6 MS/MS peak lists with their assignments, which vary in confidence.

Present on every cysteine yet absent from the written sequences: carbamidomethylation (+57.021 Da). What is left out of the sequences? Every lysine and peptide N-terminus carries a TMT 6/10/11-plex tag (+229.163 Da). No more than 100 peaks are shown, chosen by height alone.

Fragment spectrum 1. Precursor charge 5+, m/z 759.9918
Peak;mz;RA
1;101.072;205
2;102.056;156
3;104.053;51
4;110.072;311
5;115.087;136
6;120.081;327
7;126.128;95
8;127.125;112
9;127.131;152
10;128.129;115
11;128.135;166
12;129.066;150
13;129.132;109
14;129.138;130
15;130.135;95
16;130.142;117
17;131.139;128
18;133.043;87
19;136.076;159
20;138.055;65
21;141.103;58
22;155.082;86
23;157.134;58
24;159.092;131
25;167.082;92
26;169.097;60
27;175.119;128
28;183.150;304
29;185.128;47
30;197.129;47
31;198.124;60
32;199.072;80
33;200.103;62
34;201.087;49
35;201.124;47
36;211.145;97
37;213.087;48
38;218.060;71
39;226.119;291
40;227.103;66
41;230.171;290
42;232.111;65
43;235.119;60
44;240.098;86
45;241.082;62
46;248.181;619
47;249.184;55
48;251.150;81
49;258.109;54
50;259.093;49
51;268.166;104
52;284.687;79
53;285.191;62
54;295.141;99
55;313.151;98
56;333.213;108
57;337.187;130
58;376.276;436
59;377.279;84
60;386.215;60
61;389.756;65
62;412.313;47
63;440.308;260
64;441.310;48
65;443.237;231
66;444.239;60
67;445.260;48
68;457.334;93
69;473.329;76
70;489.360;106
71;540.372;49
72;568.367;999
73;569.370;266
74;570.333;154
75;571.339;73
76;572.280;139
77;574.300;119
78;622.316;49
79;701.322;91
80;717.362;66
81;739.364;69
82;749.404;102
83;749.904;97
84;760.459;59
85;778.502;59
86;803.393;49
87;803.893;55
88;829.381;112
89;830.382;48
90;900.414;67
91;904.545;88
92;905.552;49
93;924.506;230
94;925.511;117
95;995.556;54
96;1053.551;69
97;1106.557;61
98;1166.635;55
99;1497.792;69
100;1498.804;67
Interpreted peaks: no assignments
What it could be: no confident match

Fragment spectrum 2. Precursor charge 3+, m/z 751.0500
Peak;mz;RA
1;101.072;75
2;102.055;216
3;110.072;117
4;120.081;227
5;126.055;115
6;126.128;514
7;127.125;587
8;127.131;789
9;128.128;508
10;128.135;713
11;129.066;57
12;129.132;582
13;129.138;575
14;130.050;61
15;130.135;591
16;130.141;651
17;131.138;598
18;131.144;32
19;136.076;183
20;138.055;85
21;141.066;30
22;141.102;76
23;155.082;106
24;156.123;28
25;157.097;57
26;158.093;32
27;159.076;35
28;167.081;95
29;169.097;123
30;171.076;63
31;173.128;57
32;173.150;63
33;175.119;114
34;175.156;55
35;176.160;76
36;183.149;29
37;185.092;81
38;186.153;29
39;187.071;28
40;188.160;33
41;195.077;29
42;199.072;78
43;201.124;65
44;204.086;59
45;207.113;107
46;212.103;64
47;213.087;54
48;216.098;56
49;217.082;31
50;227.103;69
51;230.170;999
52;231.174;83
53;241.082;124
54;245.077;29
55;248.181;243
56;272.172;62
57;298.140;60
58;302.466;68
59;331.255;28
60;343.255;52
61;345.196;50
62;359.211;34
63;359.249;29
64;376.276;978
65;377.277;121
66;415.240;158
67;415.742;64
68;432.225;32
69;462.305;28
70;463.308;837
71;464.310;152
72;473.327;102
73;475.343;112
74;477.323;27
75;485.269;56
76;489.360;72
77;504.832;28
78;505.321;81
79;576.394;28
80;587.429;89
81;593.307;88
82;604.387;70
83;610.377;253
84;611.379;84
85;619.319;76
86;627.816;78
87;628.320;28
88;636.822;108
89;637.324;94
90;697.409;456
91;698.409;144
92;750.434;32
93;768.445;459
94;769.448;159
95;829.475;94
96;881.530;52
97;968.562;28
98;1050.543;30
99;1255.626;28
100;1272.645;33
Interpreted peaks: 376.276 (y1+); 463.308 (y2+); 610.377 (y3+); 697.409 (y4+); 768.445 (y5+); 881.530 (y6+); 968.562 (y7+); 343.255 (b1+); 829.475 (b5+); 415.240 (b5++); 359.249 (y1-NH3+); 485.269 (b7-H3PO4++); 593.307 (b9-H3PO4++); 1272.645 (b10-H3PO4+); 636.822 (b10-H3PO4++); 141.066 (internal AS-H2O); 159.076 (internal AS); 173.128 (internal SI-CO); 187.071 (internal DA); 199.072 (internal SE-H2O); 201.124 (internal SI); 216.098 (internal TN); 217.082 (internal SE); 102.055 (imm E); 120.081 (imm F); 230.170 (tag ion); 126.128 (reporter ion); 127.125 (reporter ion); 127.131 (reporter ion); 128.128 (reporter ion); 128.135 (reporter ion); 129.132 (reporter ion); 129.138 (reporter ion); 130.135 (reporter ion); 130.141 (reporter ion); 131.138 (reporter ion); 131.144 (reporter ion); 231.174 (tag ion iso1); 377.277 (y1+ iso1); 415.742 (b5++ iso1); 464.310 (y2+ iso1); 611.379 (y3+ iso1); 637.324 (b10-H3PO4++ iso1); 698.409 (y4+ iso1); 769.448 (y5+ iso1)
What it could be:
1. IRTNDAS(+79.97)SESIASFSK (90%)
2. IRTNDASS(+79.97)ESIASFSK (5%)
Localization is not certain.
Precursor mass error: -0.8 ppm
Backbone bonds with an ion: 9 of 15

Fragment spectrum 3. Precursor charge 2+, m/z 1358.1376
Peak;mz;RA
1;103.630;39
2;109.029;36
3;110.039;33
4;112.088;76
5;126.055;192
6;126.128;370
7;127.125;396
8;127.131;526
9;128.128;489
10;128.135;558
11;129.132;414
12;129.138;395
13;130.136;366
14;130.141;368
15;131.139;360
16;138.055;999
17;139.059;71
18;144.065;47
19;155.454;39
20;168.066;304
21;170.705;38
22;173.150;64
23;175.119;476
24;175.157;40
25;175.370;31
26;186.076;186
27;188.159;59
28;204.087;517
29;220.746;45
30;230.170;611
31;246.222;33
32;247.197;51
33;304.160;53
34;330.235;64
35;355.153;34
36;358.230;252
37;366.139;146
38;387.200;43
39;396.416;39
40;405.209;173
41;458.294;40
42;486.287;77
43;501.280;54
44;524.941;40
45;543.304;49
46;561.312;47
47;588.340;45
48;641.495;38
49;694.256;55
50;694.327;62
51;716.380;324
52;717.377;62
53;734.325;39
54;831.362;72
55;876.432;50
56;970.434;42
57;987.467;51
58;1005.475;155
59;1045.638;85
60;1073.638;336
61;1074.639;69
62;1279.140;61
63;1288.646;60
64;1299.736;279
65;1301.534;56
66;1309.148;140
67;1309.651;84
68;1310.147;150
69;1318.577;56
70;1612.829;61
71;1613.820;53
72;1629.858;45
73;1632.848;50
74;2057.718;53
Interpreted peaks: 175.119 (y1+); 304.160 (y2+); 405.209 (y3+); 561.312 (y4+); 876.432 (y6+); 1005.475 (y7+); 358.230 (b1+); 486.287 (b2+); 716.380 (b4+); 1073.638 (b5+); 1299.736 (b7+); 387.200 (y3-H2O+); 543.304 (y4-H2O+); 987.467 (y7-H2O+); 1318.577 (y10-H3PO4+); 1612.829 (b10-H3PO4+); 330.235 (a1+); 458.294 (a2+); 1045.638 (a5+); 1309.148 (prec-H3PO4++); 112.088 (imm R-NH3); 230.170 (tag ion); 126.128 (reporter ion); 127.125 (reporter ion); 127.131 (reporter ion); 128.128 (reporter ion); 128.135 (reporter ion); 129.132 (reporter ion); 129.138 (reporter ion); 130.136 (reporter ion); 130.141 (reporter ion); 131.139 (reporter ion); 717.377 (b4+ iso1); 1074.639 (b5+ iso1); 1309.651 (prec-H3PO4++ iso1); 1310.147 (prec-H3PO4++ iso2); 1613.820 (b10-H3PO4+ iso1)
What it could be:
1. QQTEKPES(+79.97)EDEWERTER (99%)
Precursor mass error: +0.6 ppm
Backbone bonds with an ion: 11 of 16
Protein match: Pre-mRNA-splicing factor ATP-dependent RNA helicase DHX16 (DHX16, O60231)
Protein's organism: Homo sapiens

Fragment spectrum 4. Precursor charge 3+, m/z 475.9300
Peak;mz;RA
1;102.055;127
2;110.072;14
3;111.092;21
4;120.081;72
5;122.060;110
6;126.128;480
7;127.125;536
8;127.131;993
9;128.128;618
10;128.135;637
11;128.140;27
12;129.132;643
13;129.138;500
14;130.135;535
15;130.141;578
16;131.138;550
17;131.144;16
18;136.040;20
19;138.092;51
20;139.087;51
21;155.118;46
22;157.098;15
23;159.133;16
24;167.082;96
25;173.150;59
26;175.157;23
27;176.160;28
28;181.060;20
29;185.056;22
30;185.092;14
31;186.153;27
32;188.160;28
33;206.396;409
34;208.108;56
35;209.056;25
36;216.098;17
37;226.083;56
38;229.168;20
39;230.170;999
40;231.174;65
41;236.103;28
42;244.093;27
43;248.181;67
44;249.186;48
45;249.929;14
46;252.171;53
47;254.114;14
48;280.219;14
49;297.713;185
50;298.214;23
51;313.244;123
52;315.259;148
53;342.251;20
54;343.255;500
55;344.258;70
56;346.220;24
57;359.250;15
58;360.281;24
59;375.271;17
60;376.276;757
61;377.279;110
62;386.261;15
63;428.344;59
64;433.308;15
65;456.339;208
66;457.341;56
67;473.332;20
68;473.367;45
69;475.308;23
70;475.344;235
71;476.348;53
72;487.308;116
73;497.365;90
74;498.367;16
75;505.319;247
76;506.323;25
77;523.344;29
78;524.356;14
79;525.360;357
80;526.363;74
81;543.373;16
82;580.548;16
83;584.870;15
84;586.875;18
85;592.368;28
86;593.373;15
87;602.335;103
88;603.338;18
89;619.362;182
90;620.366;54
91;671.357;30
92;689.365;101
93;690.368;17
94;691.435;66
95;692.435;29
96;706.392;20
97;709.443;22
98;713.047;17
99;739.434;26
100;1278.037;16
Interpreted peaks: 376.276 (y1+); 505.319 (y2+); 619.362 (y3+); 706.392 (y4+); 343.255 (b1+); 456.339 (b2+); 359.250 (y1-NH3+); 487.308 (y2-H2O+); 602.335 (y3-NH3+); 689.365 (y4-NH3+); 525.360 (b3-H3PO4+); 709.443 (b5-H3PO4+); 315.259 (a1+); 428.344 (a2+); 157.098 (internal PS-CO); 167.082 (internal PS-H2O); 185.092 (internal PS); 216.098 (internal NE-CO); 226.083 (internal NE-H2O); 244.093 (internal NE); 102.055 (imm E); 230.170 (tag ion); 126.128 (reporter ion); 127.125 (reporter ion); 127.131 (reporter ion); 128.128 (reporter ion); 128.135 (reporter ion); 128.140 (reporter ion); 129.132 (reporter ion); 129.138 (reporter ion); 130.135 (reporter ion); 130.141 (reporter ion); 131.138 (reporter ion); 131.144 (reporter ion); 231.174 (tag ion iso1); 344.258 (b1+ iso1); 377.279 (y1+ iso1); 457.341 (b2+ iso1); 506.323 (y2+ iso1); 526.363 (b3-H3PO4+ iso1); 603.338 (y3-NH3+ iso1); 620.366 (y3+ iso1); 690.368 (y4-NH3+ iso1)
What it could be:
1. LLS(+79.97)PSNEK (98%)
Precursor mass error: -0.0 ppm
Backbone bonds with an ion: 6 of 7
Protein match: Ubiquitin carboxyl-terminal hydrolase 10 (USP10, Q14694)
Protein's organism: Homo sapiens

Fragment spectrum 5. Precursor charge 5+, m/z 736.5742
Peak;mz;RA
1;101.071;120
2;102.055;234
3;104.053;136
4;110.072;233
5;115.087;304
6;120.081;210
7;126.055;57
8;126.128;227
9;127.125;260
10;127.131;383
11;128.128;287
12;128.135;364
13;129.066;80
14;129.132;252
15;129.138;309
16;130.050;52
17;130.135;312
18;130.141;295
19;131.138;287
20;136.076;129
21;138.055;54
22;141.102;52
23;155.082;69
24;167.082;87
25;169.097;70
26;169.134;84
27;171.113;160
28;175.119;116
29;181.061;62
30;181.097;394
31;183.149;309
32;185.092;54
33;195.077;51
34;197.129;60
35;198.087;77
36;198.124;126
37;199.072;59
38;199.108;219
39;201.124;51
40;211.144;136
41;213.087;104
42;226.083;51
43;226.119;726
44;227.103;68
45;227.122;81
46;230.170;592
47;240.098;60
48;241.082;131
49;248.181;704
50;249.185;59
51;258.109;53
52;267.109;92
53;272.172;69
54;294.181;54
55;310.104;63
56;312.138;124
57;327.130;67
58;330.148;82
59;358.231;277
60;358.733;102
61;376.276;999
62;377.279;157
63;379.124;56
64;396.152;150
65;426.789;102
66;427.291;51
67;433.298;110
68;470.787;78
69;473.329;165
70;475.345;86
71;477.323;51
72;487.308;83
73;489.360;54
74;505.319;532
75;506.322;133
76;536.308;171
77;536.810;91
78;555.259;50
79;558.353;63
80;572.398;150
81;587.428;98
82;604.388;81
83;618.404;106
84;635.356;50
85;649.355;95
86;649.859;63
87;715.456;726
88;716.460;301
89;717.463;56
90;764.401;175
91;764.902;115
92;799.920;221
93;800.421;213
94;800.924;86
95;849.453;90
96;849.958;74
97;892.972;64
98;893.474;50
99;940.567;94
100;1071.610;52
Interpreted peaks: no assignments
What it could be: not identified

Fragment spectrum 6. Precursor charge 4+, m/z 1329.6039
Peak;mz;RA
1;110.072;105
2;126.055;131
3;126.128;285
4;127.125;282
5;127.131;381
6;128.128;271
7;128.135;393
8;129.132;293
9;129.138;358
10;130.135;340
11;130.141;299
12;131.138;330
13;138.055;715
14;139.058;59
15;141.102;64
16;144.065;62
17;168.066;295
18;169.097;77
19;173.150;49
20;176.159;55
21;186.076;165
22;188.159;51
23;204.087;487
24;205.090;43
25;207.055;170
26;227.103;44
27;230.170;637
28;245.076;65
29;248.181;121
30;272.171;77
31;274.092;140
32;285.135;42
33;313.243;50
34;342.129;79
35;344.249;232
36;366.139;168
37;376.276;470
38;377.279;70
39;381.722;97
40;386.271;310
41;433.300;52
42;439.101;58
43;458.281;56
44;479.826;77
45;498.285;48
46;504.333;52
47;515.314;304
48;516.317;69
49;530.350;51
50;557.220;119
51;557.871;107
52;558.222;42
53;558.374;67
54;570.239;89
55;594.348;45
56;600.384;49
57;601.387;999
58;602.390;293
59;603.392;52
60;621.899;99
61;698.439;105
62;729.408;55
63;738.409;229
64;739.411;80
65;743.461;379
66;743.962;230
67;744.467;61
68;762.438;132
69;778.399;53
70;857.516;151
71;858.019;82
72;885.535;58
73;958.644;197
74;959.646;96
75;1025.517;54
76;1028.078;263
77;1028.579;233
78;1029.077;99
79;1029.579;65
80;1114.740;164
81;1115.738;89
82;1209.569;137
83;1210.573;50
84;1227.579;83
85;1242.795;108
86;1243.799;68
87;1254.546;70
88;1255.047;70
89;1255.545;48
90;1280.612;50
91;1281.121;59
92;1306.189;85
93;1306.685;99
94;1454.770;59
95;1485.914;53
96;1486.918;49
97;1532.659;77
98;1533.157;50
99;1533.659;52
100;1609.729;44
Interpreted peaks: no assignments
What it could be: unidentified

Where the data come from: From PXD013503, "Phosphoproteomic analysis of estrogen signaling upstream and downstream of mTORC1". The sample derives from Homo sapiens. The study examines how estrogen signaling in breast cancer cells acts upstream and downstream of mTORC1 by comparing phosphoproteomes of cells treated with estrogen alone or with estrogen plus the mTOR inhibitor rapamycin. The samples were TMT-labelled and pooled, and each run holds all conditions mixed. The mass spectrometer used for acquisition was Q Exactive.